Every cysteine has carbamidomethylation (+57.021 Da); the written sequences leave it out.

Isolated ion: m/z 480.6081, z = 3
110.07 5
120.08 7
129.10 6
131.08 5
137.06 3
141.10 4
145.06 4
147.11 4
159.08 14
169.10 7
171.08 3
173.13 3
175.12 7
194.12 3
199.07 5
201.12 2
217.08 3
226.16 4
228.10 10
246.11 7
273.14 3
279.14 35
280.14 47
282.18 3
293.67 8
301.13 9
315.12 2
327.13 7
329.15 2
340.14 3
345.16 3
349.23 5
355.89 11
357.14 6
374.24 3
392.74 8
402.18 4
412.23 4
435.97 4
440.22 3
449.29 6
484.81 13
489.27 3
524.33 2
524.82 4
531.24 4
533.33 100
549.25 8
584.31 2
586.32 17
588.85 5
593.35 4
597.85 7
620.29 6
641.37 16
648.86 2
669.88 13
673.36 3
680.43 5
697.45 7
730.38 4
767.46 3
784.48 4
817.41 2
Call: TGSEPALSPAVVRR
Estimated confidence: secure, 99%
Modified residues: none | Theoretical neutral mass: 1438.7892 Da | Cleavages seen: 9 of 13 | Organism: Homo sapiens | Observed mass: 1438.802 Da
Identified fragments: 131.08 [a2], 141.10 [internal-PA-CO], 145.06 [internal-GS], 159.08 [b2], 169.10 [internal-PA], 173.13 [internal-LS-CO], 175.12 [y1], 199.07 [internal-SE-H2O], 201.12 [internal-LS], 217.08 [internal-SE], 228.10 [b3-H2O], 246.11 [b3], 282.18 [internal-PAL], 349.23 [y6++], 357.14 [b4-H2O], 392.74 [y7++], 449.29 [y8++], 484.81 [y9++], 524.33 [y10-H2O++], 524.82 [y10-NH3++], 533.33 [y10++], 588.85 [y11-H2O++], 597.85 [y11++], 641.37 [y12++], 669.88 [y13++], 680.43 [y6-NH3], 697.45 [y6], 767.46 [y7-NH3], 784.48 [y7]

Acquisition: Organism(s): Homo sapiens. Digestion enzyme: trypsin. The fragmentation method was HCD.